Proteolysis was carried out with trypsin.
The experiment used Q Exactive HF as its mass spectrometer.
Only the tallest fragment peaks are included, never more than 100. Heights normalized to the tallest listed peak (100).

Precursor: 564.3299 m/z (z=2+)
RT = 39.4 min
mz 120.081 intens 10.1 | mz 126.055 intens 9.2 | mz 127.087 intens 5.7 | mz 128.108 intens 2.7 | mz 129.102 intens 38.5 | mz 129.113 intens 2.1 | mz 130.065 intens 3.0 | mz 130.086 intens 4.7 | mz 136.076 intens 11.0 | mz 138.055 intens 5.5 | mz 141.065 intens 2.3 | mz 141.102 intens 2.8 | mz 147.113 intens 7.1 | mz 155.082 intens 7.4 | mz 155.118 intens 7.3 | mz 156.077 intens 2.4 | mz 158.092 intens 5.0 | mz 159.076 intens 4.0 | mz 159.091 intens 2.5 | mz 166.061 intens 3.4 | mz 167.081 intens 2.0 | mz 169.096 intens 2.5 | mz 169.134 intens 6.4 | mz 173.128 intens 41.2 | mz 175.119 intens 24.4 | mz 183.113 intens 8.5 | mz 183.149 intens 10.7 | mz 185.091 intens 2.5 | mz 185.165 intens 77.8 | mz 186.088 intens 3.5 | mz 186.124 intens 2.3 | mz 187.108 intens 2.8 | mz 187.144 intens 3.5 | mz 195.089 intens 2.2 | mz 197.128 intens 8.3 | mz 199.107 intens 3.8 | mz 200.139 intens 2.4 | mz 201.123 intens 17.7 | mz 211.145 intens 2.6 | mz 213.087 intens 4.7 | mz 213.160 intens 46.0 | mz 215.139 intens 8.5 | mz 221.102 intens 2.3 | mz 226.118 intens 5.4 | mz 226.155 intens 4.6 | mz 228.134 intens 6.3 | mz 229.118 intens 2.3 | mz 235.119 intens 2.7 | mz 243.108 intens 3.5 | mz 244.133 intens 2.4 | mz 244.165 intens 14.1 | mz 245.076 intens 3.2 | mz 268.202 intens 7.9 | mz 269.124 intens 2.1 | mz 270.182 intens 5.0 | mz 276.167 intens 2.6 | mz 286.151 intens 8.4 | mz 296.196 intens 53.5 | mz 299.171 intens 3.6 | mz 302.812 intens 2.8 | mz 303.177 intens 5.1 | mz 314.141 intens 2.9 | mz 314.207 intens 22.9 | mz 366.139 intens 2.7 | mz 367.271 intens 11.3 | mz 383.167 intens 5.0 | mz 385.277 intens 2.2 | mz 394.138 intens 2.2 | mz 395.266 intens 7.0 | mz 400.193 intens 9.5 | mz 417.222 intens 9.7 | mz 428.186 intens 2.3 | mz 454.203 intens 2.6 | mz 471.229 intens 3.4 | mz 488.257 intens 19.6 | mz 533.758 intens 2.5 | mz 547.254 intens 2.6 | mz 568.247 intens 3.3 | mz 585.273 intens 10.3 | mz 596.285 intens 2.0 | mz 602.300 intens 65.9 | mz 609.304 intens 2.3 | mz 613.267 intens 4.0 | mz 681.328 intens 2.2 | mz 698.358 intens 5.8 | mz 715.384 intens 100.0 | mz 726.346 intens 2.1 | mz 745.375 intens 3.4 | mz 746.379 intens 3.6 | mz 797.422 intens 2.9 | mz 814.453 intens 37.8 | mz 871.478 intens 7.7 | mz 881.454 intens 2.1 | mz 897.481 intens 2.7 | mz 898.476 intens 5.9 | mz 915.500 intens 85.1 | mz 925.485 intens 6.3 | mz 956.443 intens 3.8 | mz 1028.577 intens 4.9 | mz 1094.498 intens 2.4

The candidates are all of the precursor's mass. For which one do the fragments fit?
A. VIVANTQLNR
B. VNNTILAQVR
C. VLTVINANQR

C; VLTVINANQR. b and y ions matched: 4 for A, 2 for B and 11 for C.

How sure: 0.99
Labelled peaks: 129.11 immonium R, 158.09 y1-NH3, 173.13 int(TV-CO), 175.12 y1, 183.11 int(TV-H2O), 185.17 a2, 186.09 int(NA), 187.14 int(LT-CO), 197.13 int(LT-H2O), 200.14 int(IN-CO), 201.12 int(TV), 213.16 b2, 215.14 int(LT), 228.13 int(IN), 243.11 int(NQ), 286.15 y2-NH3, 296.20 b3-H2O, 299.17 int(INA), 303.18 y2, 314.21 b3, 395.27 b4-H2O, 400.19 y3-NH3, 417.22 y3, 428.19 int(NANQ), 471.23 y4-NH3, 488.26 y4, 585.27 y5-NH3, 602.30 y5, 698.36 y6-NH3, 715.38 y6, 797.42 y7-NH3, 814.45 y7, 897.48 y8-H2O, 898.48 y8-NH3, 915.50 y8, 1028.58 y9